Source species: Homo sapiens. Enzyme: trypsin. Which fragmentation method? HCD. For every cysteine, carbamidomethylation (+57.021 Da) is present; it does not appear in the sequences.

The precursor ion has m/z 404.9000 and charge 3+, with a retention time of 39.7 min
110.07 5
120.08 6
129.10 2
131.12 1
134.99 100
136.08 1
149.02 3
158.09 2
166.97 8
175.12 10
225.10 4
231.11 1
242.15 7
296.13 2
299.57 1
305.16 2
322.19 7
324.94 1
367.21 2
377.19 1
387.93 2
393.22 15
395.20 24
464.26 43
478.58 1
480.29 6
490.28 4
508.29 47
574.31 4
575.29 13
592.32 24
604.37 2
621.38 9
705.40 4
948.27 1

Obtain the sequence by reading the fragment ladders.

The 3+ precursor ion, m/z 404.9000, has neutral mass 1211.678 Da.

y fragments, read from the C-terminus, starting with one water and one proton (19.018):
y1 175.12: +156.10 = R
y2 322.19: +147.07 = F
y3 393.22: +71.03 = A
y4 464.26: +71.04 = A
y5 592.32: +128.06 = Q
y6 705.40: +113.08 = L/I
Remainder from the last y ion to MH+: 507.29 = residues not identified by this step

b ladder (N-terminus first), start = proton (1.007):
b2 225.10: +224.09 = a gap that fits H + S (order open)
b3 296.13: +71.03 = A
b4 395.20: +99.07 = V
b5 508.29: +113.09 = L/I
b6 621.38: +113.09 = L/I

Combined: {224.09}AVLLQAAFR. These steps give only the mass of each gap. Each L may be isoleucine.

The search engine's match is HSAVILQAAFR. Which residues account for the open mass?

Gap 224.09 -> HS (224.091)
Calculated mass 1211.677 Da; observed 1211.678 Da.

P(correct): 99%
Matched peaks: 110.07 = imm H, 120.08 = imm F, 158.09 = y1-NH3, 175.12 = y1, 225.10 = b2, 242.15 = int. LQ, 296.13 = b3, 305.16 = y2-NH3, 322.19 = y2, 367.21 = a4, 377.19 = b4-H2O, 393.22 = y3, 395.20 = b4, 464.26 = y4, 480.29 = a5, 490.28 = b5-H2O, 508.29 = b5, 575.29 = y5-NH3, 592.32 = y5, 621.38 = b6, 705.40 = y6